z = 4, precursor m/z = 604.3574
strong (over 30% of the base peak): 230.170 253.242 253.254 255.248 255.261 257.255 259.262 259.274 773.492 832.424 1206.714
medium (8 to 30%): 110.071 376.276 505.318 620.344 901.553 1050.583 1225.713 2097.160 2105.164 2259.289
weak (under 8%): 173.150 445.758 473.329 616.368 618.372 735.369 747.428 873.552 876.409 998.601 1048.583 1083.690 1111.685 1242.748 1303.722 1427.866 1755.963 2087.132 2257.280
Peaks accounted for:
- 376.276: y1 +K[TMT6plex]
- 505.318: y2 +E
- 620.344: y3 +D
- 735.369: y4 +D
- 832.424: y5 +P
- 1303.722: y7 +NK[TMT6plex]
- 773.492: b3 +[TMT6plex]-AK[TMT6plex]D
- 901.553: b4 +Q
- 998.601: b5 +P
- 1111.685: b6 +L
- 2097.160: y12-NH3
- 873.552: a4
- 1083.690: a6
- 230.170: tag ion
Possible sequences: {"[TMT6plex]-AK[TMT6plex]DQPLNK[TMT6plex]PDDEK[TMT6plex]": 0.99}
PTMs: a TMT 6/10/11-plex tag on the N-terminus, a TMT 6/10/11-plex tag on K2, a TMT 6/10/11-plex tag on K8 and a TMT 6/10/11-plex tag on K13
Elemental formula: C95[13C]16H184N22[15N]4O32
Monoisotopic mass: 2413.3988 Da
Error: +0.7 ppm
Matched intensity: 28%

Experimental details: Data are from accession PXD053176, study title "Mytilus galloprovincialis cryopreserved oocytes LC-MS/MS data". The sample was prepared from Mytilus galloprovincialis. Sample details: material: oocytes; multiplexed conditions: seawater control, DMSO 1.5 M, ethylene glycol 1.5 M, each cryoprotectant with flash freezing or monitored slow freezing; fraction: 4. Digestion protease: trypsin. Mass spectrometer: LTQ Orbitrap Elite.